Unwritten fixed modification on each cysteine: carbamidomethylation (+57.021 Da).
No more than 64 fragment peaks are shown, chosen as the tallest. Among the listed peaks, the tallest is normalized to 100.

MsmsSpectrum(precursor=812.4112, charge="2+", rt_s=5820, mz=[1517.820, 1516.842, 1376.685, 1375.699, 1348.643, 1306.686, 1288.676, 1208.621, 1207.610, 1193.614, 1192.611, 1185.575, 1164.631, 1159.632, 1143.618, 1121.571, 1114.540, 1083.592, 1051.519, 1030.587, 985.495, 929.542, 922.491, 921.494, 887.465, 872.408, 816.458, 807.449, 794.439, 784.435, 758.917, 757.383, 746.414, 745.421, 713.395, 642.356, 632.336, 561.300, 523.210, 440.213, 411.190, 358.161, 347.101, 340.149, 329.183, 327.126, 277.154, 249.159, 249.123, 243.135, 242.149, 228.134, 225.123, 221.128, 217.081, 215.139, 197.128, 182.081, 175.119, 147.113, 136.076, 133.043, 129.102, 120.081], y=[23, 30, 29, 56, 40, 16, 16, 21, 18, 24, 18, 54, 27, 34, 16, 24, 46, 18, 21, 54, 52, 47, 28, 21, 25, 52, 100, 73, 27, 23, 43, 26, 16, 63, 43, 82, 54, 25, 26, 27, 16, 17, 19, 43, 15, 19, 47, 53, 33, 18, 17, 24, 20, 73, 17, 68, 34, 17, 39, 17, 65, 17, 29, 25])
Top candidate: TFSEETLALAETGVR
P(correct): 50%
Could also be: TFSEETIALAETGVR (50%)
The sequence fits with Ile and with Leu.
Measured neutral mass: 1622.808 Da
Labelled peaks (top candidate):
175.119 → y1
561.300 → y5
632.336 → y6
745.421 → y7
816.458 → y8
929.542 → y9
1030.587 → y10
1159.632 → y11
1288.676 → y12
1375.699 → y13
249.123 → b2
221.128 → a2
120.081 → Imm-F
Another precursor seems to contribute: LYYAELDDPAEIGR/2 at m/z 812.90, with b2 277.154, y6 642.356, y7 757.383, y8 872.408, y9 985.495, y10 1114.540, y11 1185.575, y12 1348.643

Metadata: Protease for the digest: trypsin. For these measurements the instrument was Orbitrap Exploris 480 and fragmentation was done by HCD.